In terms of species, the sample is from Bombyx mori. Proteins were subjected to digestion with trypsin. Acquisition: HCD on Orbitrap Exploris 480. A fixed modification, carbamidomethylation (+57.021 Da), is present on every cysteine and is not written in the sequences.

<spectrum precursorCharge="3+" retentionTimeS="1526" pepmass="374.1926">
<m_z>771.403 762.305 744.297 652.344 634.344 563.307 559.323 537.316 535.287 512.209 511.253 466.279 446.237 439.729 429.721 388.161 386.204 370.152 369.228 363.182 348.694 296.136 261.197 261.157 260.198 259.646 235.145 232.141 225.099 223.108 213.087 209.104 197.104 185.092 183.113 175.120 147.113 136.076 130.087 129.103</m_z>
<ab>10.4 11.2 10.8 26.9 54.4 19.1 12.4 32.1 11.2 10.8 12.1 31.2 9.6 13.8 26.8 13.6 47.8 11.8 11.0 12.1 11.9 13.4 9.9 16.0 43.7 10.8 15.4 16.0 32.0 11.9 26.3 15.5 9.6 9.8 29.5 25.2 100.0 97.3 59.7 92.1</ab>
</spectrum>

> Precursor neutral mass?
1119.556 Da; that is (m/z − 1.00728) times 3.

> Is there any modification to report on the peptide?
No, there is none to report.

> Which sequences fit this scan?
VYSHASSELK
Confidence: confident

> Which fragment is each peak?
y1 +K (147.11), y2 +L (260.20), y5 +SSE (563.31), y6 +A (634.34), y7 +H (771.40), y7^2+ (386.20), y8^2+ +S (429.72), y9^2+ +Y (511.25), y1-H2O (129.10), y1-NH3 (130.09), a2 (235.15), internal-SH-CO (197.10), internal-HA (209.10), internal-SH (225.10), internal-SHA (296.14), internal-YSH-H2O (370.15), internal-YSH (388.16), immonium Y (136.08)

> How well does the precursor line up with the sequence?
m/z calculated: 374.1926. Resulting error: -0.1 ppm.

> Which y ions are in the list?
y1, y2, y5, y6, y7, y8 and y9.